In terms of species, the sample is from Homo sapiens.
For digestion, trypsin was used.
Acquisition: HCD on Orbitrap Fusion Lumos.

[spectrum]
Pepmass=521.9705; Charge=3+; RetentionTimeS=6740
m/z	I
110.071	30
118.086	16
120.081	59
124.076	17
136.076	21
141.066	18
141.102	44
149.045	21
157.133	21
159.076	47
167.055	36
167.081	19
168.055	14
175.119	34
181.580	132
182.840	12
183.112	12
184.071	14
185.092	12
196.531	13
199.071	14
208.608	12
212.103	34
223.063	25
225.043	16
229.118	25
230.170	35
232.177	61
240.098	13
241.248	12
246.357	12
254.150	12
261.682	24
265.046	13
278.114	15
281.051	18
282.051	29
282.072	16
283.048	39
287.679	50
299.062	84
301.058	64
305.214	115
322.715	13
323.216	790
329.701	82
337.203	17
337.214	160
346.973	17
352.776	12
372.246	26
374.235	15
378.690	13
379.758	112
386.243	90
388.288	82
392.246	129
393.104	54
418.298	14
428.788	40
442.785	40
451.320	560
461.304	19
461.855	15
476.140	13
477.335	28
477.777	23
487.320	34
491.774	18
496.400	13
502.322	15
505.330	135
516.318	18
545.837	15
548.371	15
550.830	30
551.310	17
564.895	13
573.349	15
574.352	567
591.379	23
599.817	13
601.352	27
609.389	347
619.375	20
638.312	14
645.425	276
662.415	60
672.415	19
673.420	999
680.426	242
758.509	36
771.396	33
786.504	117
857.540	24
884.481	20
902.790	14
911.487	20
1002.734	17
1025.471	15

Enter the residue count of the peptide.
The peptide has 9 residues.

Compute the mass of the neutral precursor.
From (m/z − 1.00728) × 3 we get 1562.890 Da.

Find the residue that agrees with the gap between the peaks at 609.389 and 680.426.
Measured gap 71.037 versus residue mass 71.037: a match to alanine (A).

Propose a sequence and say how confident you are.
- [TMTpro]-SLS[Phospho]VIASAK[TMTpro] | very high, 99%

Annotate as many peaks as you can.
451.320: y1, 261.682: y2²⁺, 609.389: y3, 680.426: y4, 392.246: b1, 505.330: b2, 771.396: b4, 884.481: b5, 591.379: y3-H2O, 662.415: y4-H2O, 487.320: b2-H2O, 574.352: b3-H3PO4, 673.420: b4-H3PO4, 786.504: b5-H3PO4, 857.540: b6-H3PO4, 477.335: a2, 141.066: internal AS-H2O, 159.076: internal AS, 305.214: cleaved tag

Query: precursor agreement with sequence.
The expected m/z is 521.9716, making the error -2.1 ppm.

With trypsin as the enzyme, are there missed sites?
Count: 0.